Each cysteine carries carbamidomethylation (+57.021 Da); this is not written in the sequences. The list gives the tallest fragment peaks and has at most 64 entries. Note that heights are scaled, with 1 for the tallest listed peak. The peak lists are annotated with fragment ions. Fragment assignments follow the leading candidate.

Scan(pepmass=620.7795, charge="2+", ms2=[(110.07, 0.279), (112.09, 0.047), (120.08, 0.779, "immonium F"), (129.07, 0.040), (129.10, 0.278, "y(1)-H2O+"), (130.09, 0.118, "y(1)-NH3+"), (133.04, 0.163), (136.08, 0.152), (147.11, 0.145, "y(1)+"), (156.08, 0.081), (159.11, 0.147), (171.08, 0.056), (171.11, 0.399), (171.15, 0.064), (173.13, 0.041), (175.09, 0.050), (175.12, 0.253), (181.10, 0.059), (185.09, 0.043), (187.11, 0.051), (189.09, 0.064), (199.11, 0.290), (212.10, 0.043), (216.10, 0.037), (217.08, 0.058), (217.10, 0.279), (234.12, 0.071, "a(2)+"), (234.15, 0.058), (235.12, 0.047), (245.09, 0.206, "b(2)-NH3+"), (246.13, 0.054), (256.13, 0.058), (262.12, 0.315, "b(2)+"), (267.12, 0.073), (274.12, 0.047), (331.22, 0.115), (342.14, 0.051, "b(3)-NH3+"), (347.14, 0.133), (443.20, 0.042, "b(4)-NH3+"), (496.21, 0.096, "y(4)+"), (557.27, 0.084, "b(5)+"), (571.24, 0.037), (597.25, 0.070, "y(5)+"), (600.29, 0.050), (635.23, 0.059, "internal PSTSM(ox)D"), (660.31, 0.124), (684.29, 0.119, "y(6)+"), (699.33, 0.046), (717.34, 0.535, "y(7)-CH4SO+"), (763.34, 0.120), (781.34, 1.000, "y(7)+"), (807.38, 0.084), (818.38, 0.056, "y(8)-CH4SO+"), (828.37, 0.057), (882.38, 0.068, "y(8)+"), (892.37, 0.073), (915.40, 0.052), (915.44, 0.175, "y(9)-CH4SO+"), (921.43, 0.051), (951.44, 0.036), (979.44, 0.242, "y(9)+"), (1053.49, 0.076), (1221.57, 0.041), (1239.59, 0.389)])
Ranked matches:
  FNPTPSTSM(ox)DK | 99%
Molecular formula: C52H81N13O20S
Calculated monoisotopic mass: 1239.5442 Da
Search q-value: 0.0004
Neutral mass: 1239.544 Da

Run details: The study covers Spodoptera frugiperda and Trichoplusia ni. Experimental condition: strain: Sf21; material: cells; extract: tryptic peptides, high pH reversed-phase prefractionated; method: MaxQuant Andromeda peak list, HCD FTMS. Proteolysis: trypsin. Processing: isotope clusters collapsed and converted to charge 1; other peaks left as measured.